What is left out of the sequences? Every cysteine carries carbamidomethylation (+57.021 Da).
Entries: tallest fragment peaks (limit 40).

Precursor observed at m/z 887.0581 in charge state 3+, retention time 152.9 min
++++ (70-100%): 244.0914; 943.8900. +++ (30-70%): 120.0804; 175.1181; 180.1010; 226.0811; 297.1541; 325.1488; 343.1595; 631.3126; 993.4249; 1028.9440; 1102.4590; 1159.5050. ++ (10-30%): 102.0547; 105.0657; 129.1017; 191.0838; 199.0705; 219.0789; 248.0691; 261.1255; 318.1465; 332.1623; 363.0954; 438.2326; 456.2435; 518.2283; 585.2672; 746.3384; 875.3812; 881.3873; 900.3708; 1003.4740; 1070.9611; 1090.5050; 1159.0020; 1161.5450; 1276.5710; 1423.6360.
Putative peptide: ENVLM[+15.9949]AVSCDTFDASKEDINNDR
Certainty: confident
Modifications: oxidation on M5 | Molecular formula: C107H171N31O44S2 | Calculated monoisotopic mass: 2658.1538 Da | Matched intensity: 86% | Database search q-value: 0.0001 | Neutral mass: 2658.152 Da
Peak identities: y1 (175.1181) | y4 (518.2283) | y5 (631.3126) | y6 (746.3384) | y7 (875.3812) | y8 (1003.4740) | y9 (1090.5050) | y10 (1161.5450) | y11 (1276.5710) | y12 (1423.6360) | y15^2 (900.3708) | y16^2 (943.8900) | y17^2 (993.4249) | y18^2 (1028.9440) | y19^2 (1102.4590) | y20^2 (1159.0020) | b2 (244.0914) | b3 (343.1595) | b4 (456.2435) | b2-18 (226.0811) | b3-18 (325.1488) | b4-18 (438.2326) | b5-18 (585.2672) | a1 (102.0547) | internal M[+15.9949]A-28 (191.0838) | internal M[+15.9949]A (219.0789) | internal SC (248.0691) | internal LM[+15.9949] (261.1255) | internal M[+15.9949]AV (318.1465) | internal LM[+15.9949]A (332.1623) | internal SCD (363.0954) | imm F (120.0804) | y20^2 isotope (1159.5050)

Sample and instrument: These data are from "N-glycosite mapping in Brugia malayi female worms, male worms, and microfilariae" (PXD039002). Sampled organism(s): Brugia malayi. Conditions of this sample: material: whole worms; time: adult male; treatment: PNGase F deglycosylation in 18O water; extract: total tryptic peptides (no enrichment). Digested with trypsin. Analysis was carried out on Q Exactive.